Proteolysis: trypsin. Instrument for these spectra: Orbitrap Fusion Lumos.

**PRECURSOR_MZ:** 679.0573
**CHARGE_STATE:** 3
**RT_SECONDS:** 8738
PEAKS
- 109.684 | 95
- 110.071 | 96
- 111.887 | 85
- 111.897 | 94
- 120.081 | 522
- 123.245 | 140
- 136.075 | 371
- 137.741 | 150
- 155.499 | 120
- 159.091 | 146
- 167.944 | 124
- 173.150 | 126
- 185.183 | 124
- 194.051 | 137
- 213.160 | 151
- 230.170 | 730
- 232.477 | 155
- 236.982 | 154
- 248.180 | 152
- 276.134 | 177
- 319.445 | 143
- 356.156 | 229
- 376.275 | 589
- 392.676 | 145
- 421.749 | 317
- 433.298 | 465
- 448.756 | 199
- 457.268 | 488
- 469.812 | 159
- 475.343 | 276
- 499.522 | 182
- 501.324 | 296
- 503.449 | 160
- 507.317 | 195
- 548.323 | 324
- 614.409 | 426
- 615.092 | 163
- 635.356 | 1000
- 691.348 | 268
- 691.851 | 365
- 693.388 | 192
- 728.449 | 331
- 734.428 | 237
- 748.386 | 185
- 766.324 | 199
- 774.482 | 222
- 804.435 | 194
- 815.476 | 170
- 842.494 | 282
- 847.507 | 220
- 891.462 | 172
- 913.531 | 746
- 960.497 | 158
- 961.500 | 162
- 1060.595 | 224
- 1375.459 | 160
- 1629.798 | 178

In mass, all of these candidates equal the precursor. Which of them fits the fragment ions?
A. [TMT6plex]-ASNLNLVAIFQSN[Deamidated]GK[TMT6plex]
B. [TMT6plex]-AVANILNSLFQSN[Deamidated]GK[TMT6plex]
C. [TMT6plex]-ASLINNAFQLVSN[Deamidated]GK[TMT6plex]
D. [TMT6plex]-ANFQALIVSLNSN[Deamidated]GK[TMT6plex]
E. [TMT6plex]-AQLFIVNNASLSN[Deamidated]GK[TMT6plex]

The answer is C.

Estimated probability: 99%
Ion assignments: 376.28 -> y1 +K[TMT6plex]; 433.30 -> y2 +G; 548.32 -> y3 +N[Deamidated]; 635.36 -> y4 +S; 734.43 -> y5 +V; 847.51 -> y6 +L; 501.32 -> b3 +[TMT6plex]-ASL; 614.41 -> b4 +I; 728.45 -> b5 +N; 842.49 -> b6 +N; 913.53 -> b7 +A; 1060.60 -> b8 +F; 213.16 -> internal-LV; 276.13 -> internal-FQ; 120.08 -> immonium F; 230.17 -> tag ion